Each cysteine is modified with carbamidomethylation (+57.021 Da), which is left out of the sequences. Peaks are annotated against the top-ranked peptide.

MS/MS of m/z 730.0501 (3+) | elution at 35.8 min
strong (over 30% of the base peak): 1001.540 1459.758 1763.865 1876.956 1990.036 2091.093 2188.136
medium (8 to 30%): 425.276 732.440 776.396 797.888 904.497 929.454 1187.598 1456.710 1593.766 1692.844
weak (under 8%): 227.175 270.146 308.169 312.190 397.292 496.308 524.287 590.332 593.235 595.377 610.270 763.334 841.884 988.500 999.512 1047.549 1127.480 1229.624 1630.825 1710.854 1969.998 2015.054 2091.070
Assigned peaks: 590.332 is y6 | 776.396 is y8 | 904.497 is y9 | 1001.540 is y10 | 1456.710 is y14 | 1593.766 is y15 | 1692.844 is y16 | 1763.865 is y17 | 1876.956 is y18 | 1990.036 is y19 | 2091.093 is y20 | 312.190 is b3 | 425.276 is b4 | 496.308 is b5 | 595.377 is b6 | 732.440 is b7 | 1187.598 is b11 | 929.454 is b18++ | 2188.136 is p | 227.175 is internal-LI | 308.169 is internal-AVH
Top hit: PTLIAVHPENDPKGEGMAIAK (confidence 0.99)
PTMs: none
Formula: C96H158N26O30S
Error: -3.3 ppm
Share of listed intensity explained: 78%
Cleavages seen: 12 of 20
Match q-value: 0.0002
Protein match: Ketol-acid reductoisomerase (NADP(+)) (ilvC, P58256)
Species: Escherichia coli
Observed mass: 2187.128 Da
Residues whose order the peaks leave open: P8-D11, G14-E15, G16-A18, I19-K21

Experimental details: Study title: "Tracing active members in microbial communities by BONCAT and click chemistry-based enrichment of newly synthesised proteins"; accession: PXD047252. Species listed for the study: Saccharomyces cerevisiae and Escherichia coli str. K-12 substr. W3110. Recorded for this sample: extract: newly synthesised protein eluate (amino acid-blocked streptavidin beads). Proteolysis was carried out with trypsin. Measured on Bruker Daltonics timsTOF series.